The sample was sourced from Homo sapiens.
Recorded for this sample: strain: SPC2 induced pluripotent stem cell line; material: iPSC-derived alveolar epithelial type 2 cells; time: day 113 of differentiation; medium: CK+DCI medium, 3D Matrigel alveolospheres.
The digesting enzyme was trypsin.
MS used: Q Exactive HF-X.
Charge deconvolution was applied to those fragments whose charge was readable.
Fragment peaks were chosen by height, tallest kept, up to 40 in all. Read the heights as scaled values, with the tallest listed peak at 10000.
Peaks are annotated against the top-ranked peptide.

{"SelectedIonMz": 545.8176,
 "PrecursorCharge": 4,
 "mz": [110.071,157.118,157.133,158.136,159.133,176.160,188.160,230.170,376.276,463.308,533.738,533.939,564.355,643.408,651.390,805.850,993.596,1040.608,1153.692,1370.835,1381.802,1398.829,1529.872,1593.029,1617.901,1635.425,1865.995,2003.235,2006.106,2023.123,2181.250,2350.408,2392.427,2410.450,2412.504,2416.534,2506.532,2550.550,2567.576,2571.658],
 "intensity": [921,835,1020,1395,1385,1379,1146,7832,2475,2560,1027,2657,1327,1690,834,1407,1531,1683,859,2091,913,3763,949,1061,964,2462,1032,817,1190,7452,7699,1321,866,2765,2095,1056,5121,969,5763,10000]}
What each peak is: 376.28 -> y1+, 463.31 -> y2+, 564.36 -> y3+, 651.39 -> y4+, 1398.83 -> b8+, 1529.87 -> b9+, 1040.61 -> b5-NH3+, 1153.69 -> b6-NH3+, 1381.80 -> b8-NH3+, 1370.84 -> a8+, 230.17 -> cleaved tag
Possible peptides:
#1 (+229.16)-GRPC(+57.02)K(+229.16)IVEMSTSK(+229.16) [0.90]
PTMs: a TMT 6/10/11-plex tag on the N-terminus, carbamidomethylation on C4, a TMT 6/10/11-plex tag on K5 and a TMT 6/10/11-plex tag on K13 | Precursor mass error: -0.6 ppm | Explained intensity: 27% | Backbone bonds with an ion: 5 of 12 | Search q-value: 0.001 | Residues whose order the peaks leave open: G1-E8